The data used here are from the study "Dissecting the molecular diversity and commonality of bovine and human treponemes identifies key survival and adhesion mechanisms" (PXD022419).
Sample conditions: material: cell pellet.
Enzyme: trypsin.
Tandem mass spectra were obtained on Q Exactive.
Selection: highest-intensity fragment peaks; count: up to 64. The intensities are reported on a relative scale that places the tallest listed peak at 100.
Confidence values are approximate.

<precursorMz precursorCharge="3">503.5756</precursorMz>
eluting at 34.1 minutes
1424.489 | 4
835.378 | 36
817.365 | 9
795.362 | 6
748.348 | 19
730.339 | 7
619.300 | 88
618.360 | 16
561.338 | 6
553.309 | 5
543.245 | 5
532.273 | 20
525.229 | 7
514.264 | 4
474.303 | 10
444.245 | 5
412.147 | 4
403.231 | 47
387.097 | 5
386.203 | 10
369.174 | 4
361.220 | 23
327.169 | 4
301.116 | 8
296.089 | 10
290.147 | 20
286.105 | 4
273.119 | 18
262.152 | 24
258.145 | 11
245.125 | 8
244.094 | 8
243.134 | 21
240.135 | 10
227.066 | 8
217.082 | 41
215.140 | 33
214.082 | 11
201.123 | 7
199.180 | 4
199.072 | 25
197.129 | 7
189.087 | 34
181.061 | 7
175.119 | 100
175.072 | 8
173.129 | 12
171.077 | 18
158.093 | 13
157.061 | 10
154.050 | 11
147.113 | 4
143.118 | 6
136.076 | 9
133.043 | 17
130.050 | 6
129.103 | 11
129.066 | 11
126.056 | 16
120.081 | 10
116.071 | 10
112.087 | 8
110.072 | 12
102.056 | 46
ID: IESSSGLSESEIDR
ID confidence: 99%
PTMs: none
Precursor mass error: +3.2 ppm
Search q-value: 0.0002
Annotation: 175.119 -> y(1) | 619.300 -> y(5) | 403.231 -> y(3) | 102.056 -> immonium E | 217.082 -> internal ES | 835.378 -> y(7) | 189.087 -> internal ES-CO | 215.140 -> a(2) | 199.072 -> internal ES-H2O | 243.134 -> b(2) | 290.147 -> y(2) | 532.273 -> y(4) | 748.348 -> y(6) | 273.119 -> y(2)-NH3 | 158.093 -> y(1)-NH3 | 173.129 -> internal LS-CO | 258.145 -> internal SGL | 240.135 -> internal SGL-H2O | 157.061 -> internal SS-H2O | 386.203 -> y(3)-NH3 | 817.365 -> y(7)-H2O | 112.087 -> immonium R-NH3 | 175.072 -> internal SS | 730.339 -> y(6)-H2O | 201.123 -> internal LS | 543.245 -> b(6)-H2O | 514.264 -> y(4)-H2O